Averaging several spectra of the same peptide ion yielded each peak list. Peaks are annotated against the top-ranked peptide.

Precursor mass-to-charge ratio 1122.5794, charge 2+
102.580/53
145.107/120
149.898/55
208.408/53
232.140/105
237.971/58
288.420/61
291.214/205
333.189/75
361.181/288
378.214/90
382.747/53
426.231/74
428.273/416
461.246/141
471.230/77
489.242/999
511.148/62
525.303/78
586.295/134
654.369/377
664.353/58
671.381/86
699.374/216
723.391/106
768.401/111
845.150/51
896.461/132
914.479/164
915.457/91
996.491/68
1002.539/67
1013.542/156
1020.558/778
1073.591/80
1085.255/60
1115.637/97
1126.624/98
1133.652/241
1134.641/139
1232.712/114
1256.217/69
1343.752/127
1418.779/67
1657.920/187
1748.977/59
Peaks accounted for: 145.107: whole tag; 232.140: b1; 291.214: y1; 333.189: a2; 361.181: b2; 426.231: internal-QPLS; 428.273: y2; 461.246: a3; 471.230: b3-H2O; 489.242: b3; 525.303: internal-PLSQV; 586.295: b4; 654.369: y4; 671.381: a5; 699.374: b5; 723.391: y5-H3PO4; 768.401: b6-H2O; 896.461: b7-H2O; 914.479: b7; 1013.542: b8; 1020.558: y8-H3PO4; 1073.591: precursor-H3PO4 2+; 1126.624: b9; 1133.652: y9-H3PO4; 1134.641: y9-H3PO4 isotope; 1232.712: y10-H3PO4; 1657.920: y14-H3PO4
Candidate: [iTRAQ4plex]-SEQPLSQVLPSLS[Phospho]PEHK[iTRAQ4plex] (95%)
Matched intensity: 81%; Bond coverage: 11 of 16; Stretches of unproven order: S6-Q7, P10-S13, P14-E15

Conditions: Species: Mus musculus. Acquired with HCD fragmentation.